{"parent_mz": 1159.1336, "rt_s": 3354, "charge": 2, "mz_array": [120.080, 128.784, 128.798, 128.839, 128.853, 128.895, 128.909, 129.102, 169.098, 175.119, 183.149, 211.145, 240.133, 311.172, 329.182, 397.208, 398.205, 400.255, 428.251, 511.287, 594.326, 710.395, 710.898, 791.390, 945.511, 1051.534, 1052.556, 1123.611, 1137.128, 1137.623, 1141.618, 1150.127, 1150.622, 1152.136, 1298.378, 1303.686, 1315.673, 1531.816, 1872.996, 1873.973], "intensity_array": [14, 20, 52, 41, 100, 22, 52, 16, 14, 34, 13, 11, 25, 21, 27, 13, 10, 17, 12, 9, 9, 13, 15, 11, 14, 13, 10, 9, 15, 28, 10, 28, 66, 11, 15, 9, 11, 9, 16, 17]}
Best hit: LTNVPMLEVLRFIC[Propionamide]SNAGLR, probability 0.35
Observed mass: 2316.253 Da
Labelled peaks: y1 at 175.119, y7 at 791.390, y9 at 1051.534, y12++ at 710.395, y16++ at 945.511, b3 at 329.182, b4 at 428.251, y11-NH3 at 1303.686, y13-NH3 at 1531.816, y16-NH3 at 1872.996, b3-H2O at 311.172, a4 at 400.255, precursor-H2O++ at 1150.127, precursor-NH3++ at 1150.622, immonium F at 120.080, y12++ iso1 at 710.898

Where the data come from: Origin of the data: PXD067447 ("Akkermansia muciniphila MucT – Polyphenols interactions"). Sample origin: Akkermansia muciniphila ATCC BAA-835. Experimental condition: strain: MucT (ATCC BAA-835); material: cells; medium: basal medium; treatment: vehicle control; time: 21 h. Proteins were cut into peptides with trypsin. The mass spectrometer used was Orbitrap Exploris 480, with HCD as the fragmentation method.